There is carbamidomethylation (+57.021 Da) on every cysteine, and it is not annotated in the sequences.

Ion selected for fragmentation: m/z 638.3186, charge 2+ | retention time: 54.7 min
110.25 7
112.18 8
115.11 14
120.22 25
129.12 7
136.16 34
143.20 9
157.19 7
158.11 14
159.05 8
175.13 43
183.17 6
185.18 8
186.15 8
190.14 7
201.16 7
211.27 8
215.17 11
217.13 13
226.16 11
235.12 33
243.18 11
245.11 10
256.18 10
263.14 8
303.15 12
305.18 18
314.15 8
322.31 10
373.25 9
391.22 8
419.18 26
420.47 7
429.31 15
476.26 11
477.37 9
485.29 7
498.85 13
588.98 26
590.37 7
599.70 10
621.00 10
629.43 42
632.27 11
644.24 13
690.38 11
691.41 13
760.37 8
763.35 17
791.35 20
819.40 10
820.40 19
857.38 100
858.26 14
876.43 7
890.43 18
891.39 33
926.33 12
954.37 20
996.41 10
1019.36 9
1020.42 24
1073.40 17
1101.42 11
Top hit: (ac)-GYRPQFYFR 75%
Measured neutral mass: 1274.623 Da
Fragment assignments:
136.16 immonium Y
157.19 y1-H2O
158.11 y1-NH3
175.13 y1
235.12 a2
245.11 b2-H2O
263.14 b2
305.18 y2-NH3
391.22 a3
419.18 b3
429.31 y6++
485.29 y3
588.98 y8++
629.43 p-H2O++
632.27 y4
644.24 b5
760.37 y5
763.35 a6
791.35 b6
857.38 y6
858.26 y6 M+1
954.37 b7
1101.42 b8

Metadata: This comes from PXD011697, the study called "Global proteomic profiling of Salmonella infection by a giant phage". The sample was taken from Salmonella phage SPN3US. Recorded for this sample: material: cells; medium: M9CA medium with glucose. Protein cleavage by trypsin. The mass spectrometer used for acquisition was Orbitrap Fusion Lumos. The fragment scans are low resolution (about ±0.5 m/z).